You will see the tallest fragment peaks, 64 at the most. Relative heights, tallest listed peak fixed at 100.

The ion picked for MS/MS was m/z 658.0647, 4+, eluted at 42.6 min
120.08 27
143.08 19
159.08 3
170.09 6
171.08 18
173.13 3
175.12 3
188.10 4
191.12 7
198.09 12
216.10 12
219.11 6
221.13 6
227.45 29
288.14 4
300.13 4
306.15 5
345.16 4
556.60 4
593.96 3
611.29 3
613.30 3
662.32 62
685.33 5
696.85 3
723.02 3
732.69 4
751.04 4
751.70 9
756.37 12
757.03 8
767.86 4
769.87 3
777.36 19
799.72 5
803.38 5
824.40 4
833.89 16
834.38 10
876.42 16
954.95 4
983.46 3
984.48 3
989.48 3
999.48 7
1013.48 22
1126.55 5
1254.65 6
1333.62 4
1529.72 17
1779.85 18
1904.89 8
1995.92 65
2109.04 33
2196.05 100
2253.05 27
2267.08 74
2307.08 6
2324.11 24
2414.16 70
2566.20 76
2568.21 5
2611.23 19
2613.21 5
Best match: (+57.02)-GTFASLSELHC(+57.02)DKLHVDPENFR 0.40 / GTFASLSE(+57.02)LHC(+57.02)DKLHVDPENFR 0.10 / something else 0.50
Neutral mass: 2628.230 Da
Annotation (best match):
immonium F 120.08
internal AS 159.08
y_1 175.12
a_2 188.10
internal FA-CO 191.12
b_2-H2O 198.09
b_2 216.10
internal FA 219.11
internal FAS-H2O 288.14
internal FAS 306.15
b_3-H2O 345.16
y_14³⁺ 593.96
y_5 662.32
y_18³⁺ 732.69
y_19³⁺ 756.37
y_6 777.36
y_13²⁺ 833.89
y_7 876.42
y_15²⁺ 954.95
b_17²⁺ 984.48
y_16-H2O²⁺ 989.48
y_8 1013.48
y_9 1126.55
y_10 1254.65
y_12 1529.72
y_14 1779.85
y_16 1995.92
y_17 2109.04
y_18 2196.05
y_19 2267.08
y_20 2414.16

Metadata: The specimen is from Mus musculus. Recorded for this sample: strain: C57BL/6; material: bone marrow; method: proteomics LC-MS/MS, Orbitrap Exploris 240. Digestion: trypsin.